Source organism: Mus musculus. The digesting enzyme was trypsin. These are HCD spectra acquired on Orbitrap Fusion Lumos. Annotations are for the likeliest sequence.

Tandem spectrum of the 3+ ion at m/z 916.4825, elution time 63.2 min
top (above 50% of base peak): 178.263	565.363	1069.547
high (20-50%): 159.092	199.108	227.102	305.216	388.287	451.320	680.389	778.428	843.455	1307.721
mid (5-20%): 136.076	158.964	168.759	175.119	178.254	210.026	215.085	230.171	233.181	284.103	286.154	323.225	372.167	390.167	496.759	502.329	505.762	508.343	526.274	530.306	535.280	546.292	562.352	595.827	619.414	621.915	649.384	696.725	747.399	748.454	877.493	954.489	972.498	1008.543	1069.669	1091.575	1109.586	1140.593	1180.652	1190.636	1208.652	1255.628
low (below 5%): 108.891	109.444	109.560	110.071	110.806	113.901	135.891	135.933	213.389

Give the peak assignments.
y7 (1069.547) | y3 (565.363) | y5 (843.455) | y4 (680.389) | PE internal (227.102) | y1 (451.320) | imm. W (159.092) | b9 (1307.721) | PE-CO internal (199.108) | tag ion (305.216) | SK[+304.2071]EE internal (778.428) | y8 (1140.593) | b4 (748.454) | SK[+304.2071]E internal (649.384) | b7-H2O²⁺ (546.292) | b7 (1109.586) | y2 (508.343) | b6 (1008.543) | b8 (1208.652) | y7²⁺ (535.280) | b7-H2O (1091.575) | y6 (972.498) | PEY internal (390.167) | VW internal (286.154) | b8-H2O²⁺ (595.827) | WNA internal (372.167) | b5 (877.493) | y6-H2O (954.489) | b8-H2O (1190.636) | imm. Y (136.076) | K[+304.2071]E internal (562.352) | a8 (1180.652) | b10²⁺ (747.399) | y7-H2O²⁺ (526.274) | b3 (619.414)

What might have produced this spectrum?
VSK[+304.2071]EEMTVVWNAPEYDGGK[+304.2071] (0.99)

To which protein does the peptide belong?
Titin (Ttn, A2ASS6), residues 20196 to 20214.

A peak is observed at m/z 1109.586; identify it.
m/z 1109.586 corresponds to b7, i.e. the first 7 residues (VSKEEMT), charge 1+.